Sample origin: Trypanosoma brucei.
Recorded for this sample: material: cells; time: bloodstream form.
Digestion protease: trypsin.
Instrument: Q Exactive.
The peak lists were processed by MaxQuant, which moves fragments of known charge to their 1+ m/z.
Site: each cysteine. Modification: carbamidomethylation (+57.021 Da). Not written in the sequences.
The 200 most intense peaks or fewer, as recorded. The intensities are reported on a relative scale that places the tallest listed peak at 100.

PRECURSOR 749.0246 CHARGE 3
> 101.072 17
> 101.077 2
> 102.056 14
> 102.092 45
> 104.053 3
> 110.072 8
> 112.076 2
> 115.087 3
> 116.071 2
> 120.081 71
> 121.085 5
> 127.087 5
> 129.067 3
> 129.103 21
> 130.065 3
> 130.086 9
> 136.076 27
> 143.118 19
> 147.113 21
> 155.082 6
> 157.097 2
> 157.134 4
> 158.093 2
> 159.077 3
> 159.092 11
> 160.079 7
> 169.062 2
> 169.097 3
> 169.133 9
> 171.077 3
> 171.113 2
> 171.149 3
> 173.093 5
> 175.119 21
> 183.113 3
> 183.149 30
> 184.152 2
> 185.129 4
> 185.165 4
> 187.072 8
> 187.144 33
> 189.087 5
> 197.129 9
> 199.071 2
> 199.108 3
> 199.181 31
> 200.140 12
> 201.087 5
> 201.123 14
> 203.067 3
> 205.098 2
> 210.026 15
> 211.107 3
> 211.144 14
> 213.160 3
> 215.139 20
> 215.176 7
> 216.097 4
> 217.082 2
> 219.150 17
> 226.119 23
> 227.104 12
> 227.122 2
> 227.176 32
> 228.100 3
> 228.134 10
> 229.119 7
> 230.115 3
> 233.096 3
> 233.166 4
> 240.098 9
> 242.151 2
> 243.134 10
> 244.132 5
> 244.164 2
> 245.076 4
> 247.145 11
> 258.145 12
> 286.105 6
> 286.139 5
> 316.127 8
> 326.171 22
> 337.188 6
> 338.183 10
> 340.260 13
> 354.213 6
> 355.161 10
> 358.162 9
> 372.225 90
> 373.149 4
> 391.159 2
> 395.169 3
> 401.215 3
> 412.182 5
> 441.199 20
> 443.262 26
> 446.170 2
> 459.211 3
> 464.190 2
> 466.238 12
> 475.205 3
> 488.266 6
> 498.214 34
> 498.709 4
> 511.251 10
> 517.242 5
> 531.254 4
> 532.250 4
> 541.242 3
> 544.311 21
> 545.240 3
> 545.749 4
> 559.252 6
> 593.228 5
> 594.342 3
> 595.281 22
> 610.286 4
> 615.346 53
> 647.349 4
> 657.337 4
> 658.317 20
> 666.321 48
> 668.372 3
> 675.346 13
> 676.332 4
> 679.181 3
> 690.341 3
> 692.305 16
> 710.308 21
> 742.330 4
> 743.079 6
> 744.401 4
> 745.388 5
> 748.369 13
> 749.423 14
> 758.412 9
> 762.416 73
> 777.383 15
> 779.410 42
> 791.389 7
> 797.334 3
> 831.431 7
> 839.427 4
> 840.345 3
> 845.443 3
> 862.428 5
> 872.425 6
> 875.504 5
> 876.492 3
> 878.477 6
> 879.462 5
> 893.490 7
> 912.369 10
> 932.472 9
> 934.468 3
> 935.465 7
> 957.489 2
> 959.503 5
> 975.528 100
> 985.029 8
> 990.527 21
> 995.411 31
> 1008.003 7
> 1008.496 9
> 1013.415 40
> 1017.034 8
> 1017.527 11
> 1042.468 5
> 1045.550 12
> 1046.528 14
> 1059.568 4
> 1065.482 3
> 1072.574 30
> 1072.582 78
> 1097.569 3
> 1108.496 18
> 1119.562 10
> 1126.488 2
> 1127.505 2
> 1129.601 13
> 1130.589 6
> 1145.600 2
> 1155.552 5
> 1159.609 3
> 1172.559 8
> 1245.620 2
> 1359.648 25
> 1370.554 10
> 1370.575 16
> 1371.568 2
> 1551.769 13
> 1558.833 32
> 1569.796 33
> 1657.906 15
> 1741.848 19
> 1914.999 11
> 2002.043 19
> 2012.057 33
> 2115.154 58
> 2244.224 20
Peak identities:
mz,ion
147.113,y1 +K
372.225,y3 +PQ
443.262,y4 +A
544.311,y5 +T
615.346,y6 +A
762.416,y7 +F
875.504,y8 +L
990.527,y9 +D
1119.562,y10 +E
201.087,b2 +EA
395.169,b4 +GH
710.308,b7 +SEV
912.369,b9 +SD
1013.415,b10 +T
1370.575,b13 +LED
742.330,b14 2+ +L
129.103,y1-H2O
130.086,y1-NH3
258.145,y2-NH3
354.213,y3-H2O
744.401,y7-H2O
745.388,y7-NH3
240.098,b3-H2O
464.190,b5-H2O
593.228,b6-H2O
692.305,b7-H2O
995.411,b10-H2O
498.214,b10-H2O 2+
1108.496,b11-H2O
102.056,a1
173.093,a2
230.115,a3
358.162,int. LED
459.211,int. DTLE
101.072,immonium Q
110.072,immonium H
120.081,immonium F
121.085,immonium F isotope
1371.568,b13 isotope
Match: EAGHSEVSDTLEDLFATAPQK, near certain, 99%
Elemental formula: C96H149N25O37; Theoretical neutral mass: 2244.0546 Da; Explained intensity: 30%; Backbone bonds with an ion: 14 of 20; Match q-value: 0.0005; Observed mass: 2244.052 Da